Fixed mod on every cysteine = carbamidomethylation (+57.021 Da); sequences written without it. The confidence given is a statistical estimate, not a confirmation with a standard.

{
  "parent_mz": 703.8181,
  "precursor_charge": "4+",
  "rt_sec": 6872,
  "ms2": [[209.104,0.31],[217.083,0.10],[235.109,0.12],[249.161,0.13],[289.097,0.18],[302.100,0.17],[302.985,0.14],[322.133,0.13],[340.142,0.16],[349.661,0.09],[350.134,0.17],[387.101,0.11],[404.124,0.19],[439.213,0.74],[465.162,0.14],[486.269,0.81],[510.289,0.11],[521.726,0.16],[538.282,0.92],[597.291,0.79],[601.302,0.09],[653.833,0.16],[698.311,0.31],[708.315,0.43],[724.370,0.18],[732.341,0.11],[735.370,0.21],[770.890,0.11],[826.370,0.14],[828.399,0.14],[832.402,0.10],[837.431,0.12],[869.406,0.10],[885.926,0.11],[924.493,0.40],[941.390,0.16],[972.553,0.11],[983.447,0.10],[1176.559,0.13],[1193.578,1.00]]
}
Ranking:
1) HAMVVCQDTDDAYIPLNHMDPNQK (99%)
Molecular formula: C118H182N34O40S3
Error: +0.6 ppm
Cleavages seen: 18 of 23
Residues the ladder does not order: H1-A2, P15-L16, P21-K24
Ion assignments:
b2: 209.104
int(DT): 217.083
int(AY): 235.109
int(CQ): 289.097
int(DDA): 302.100
b3-H2O: 322.133
b3: 340.142
b6++: 349.661
int(DAY): 350.134
int(CQD): 404.124
b4: 439.213
int(DDAY): 465.162
y4: 486.269
a5: 510.289
b9++: 521.726
b5: 538.282
y10++: 597.291
y5: 601.302
y11++: 653.833
b6: 698.311
int(PLNHMD): 708.315
y6: 732.341
y12++: 735.370
y13++: 770.890
b7: 826.370
y14++: 828.399
y7: 869.406
y15++: 885.926
b8: 941.390
y8: 983.447
y10-NH3: 1176.559
y10: 1193.578

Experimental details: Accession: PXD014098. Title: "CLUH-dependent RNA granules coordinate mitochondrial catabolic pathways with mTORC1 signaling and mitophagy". Sample: Mus musculus. Sample conditions: material: primary hepatocytes; genotype: liver-specific Cluh knockout. Cleaved with trypsin. Peptides were fragmented with HCD and the spectra were recorded on Q Exactive.